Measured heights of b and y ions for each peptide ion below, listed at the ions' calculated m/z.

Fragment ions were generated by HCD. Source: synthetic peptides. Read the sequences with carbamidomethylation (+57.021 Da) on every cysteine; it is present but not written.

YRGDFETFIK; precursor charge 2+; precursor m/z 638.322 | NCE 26
147.113: 62 <y1>
260.197: 42 <y2>
320.172: 6 <b2>
407.265: 11 <y3>
435.193: 13 <b7²⁺>
492.220: 19 <b4>
508.313: 25 <y4>
508.727: 14 <b8²⁺>
556.790: 1 <y9²⁺>
565.269: 4 <b9²⁺>
768.331: 29 <b6>
784.424: 12 <y6>
869.379: 43 <b7>
956.472: 10 <y8>
1016.447: 100 <b8>
1129.531: 64 <b9>

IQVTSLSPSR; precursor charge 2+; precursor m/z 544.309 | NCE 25
242.150: 81 <b2>
341.218: 20 <b3>
359.204: 9 <y3>
442.266: 4 <b4>
446.236: 17 <y4>
487.767: 8 <y9²⁺>
529.298: 2 <b5>
559.320: 9 <y5>
642.382: 2 <b6>
646.352: 20 <y6>
747.400: 57 <y7>
846.468: 100 <y8>
974.527: 3 <y9>

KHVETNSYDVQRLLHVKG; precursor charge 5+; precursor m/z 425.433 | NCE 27
204.134: 21 <y2>
220.634: 5 <y4²⁺>
247.640: 8 <b4²⁺>
266.161: 10 <b2>
298.164: 4 <b5²⁺>
303.203: 10 <y3>
317.535: 2 <y8³⁺>
350.557: 27 <y9³⁺>
355.185: 6 <b6²⁺>
365.230: 9 <b3>
388.900: 19 <y10³⁺>
398.701: 11 <b7²⁺>
411.769: 4 <y7²⁺>
440.262: 11 <y4>
443.254: 21 <y11³⁺>
472.265: 23 <y12³⁺>
475.798: 30 <y8²⁺>
486.576: 3 <b12³⁺>
494.272: 7 <b4>
510.279: 3 <y13³⁺>
525.333: 33 <y9²⁺>
537.746: 6 <b9²⁺>
543.962: 2 <y14³⁺>
553.346: 3 <y5>
582.846: 100 <y10²⁺>
595.320: 6 <b5>
664.378: 20 <y11²⁺>
707.894: 15 <y12²⁺>
709.363: 2 <b6>
764.915: 3 <y13²⁺>
796.395: 2 <b7>

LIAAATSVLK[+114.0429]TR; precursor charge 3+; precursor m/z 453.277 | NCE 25
175.119: 10 <y1>
227.175: 35 <b2>
276.167: 28 <y2>
298.213: 7 <b3>
316.198: 14 <y4²⁺>
365.732: 6 <y5²⁺>
459.772: 11 <y7²⁺>
495.291: 19 <y8²⁺>
518.305: 68 <y3>
530.809: 6 <y9²⁺>
541.334: 2 <b6>
566.328: 31 <y10²⁺>
592.356: 8 <b11²⁺>
622.870: 10 <y11²⁺>
628.366: 7 <b7>
631.389: 100 <y4>
730.457: 35 <y5>
817.489: 43 <y6>
918.537: 35 <y7>
989.574: 14 <y8>

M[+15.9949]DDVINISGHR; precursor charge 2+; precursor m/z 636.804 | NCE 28
175.119: 12 <y1>
263.070: 32 <b2>
312.178: 5 <y2>
369.199: 17 <y3>
378.097: 64 <b3>
398.725: 2 <y7²⁺>
448.259: 3 <y8²⁺>
456.231: 58 <y4>
477.165: 51 <b4>
505.773: 8 <y9²⁺>
563.286: 2 <y10²⁺>
569.315: 26 <y5>
590.249: 11 <b5>
683.358: 100 <y6>
704.292: 6 <b6>
796.442: 97 <y7>
817.376: 7 <b7>
895.511: 24 <y8>
1010.538: 19 <y9>
1098.488: 2 <b10>
1125.565: 9 <y10>

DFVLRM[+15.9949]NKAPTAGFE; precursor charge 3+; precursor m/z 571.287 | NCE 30
148.060: 100 <y1>
263.103: 27 <b2>
295.129: 25 <y2>
352.150: 1 <y3>
362.171: 12 <b3>
546.287: 7 <b9²⁺>
619.303: 3 <y11²⁺>
631.356: 7 <b5>
645.337: 5 <b11²⁺>
675.845: 10 <y12²⁺>
680.856: 4 <b12²⁺>
709.366: 28 <b13²⁺>
725.380: 22 <y13²⁺>
778.392: 4 <b6>
782.901: 9 <b14²⁺>
892.435: 7 <b7>
1020.530: 3 <b8>
1091.567: 5 <b9>

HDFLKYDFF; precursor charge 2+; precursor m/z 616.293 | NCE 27
166.086: 54 <y1>
253.093: 78 <b2>
313.155: 56 <y2>
400.162: 26 <b3>
402.706: 5 <b6²⁺>
428.182: 3 <y3>
460.219: 59 <b7²⁺>
513.246: 48 <b4>
533.753: 100 <b8²⁺>
591.245: 5 <y4>
641.341: 25 <b5>
719.340: 22 <y5>
804.404: 14 <b6>
832.424: 17 <y6>
919.431: 49 <b7>
979.492: 48 <y7>
1066.499: 17 <b8>
1094.519: 41 <y8>

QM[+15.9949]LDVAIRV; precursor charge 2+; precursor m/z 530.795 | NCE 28
274.187: 25 <y2>
276.101: 18 <b2>
387.271: 24 <y3>
389.185: 3 <b3>
393.248: 4 <y7²⁺>
458.309: 95 <y4>
466.765: 4 <y8²⁺>
472.255: 28 <b8²⁺>
504.212: 2 <b4>
557.377: 60 <y5>
672.404: 86 <y6>
785.488: 100 <y7>
932.523: 7 <y8>

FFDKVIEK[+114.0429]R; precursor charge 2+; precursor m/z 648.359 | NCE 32
175.119: 13 <y1>
295.144: 15 <b2>
410.171: 15 <b3>
417.257: 31 <y2>
443.777: 19 <y6²⁺>
501.291: 22 <y7²⁺>
538.266: 10 <b4>
546.299: 34 <y3>
574.825: 22 <y8²⁺>
637.334: 25 <b5>
659.383: 100 <y4>
750.419: 6 <b6>
758.452: 91 <y5>
879.461: 4 <b7>
886.547: 31 <y6>
1001.574: 63 <y7>
1148.642: 4 <y8>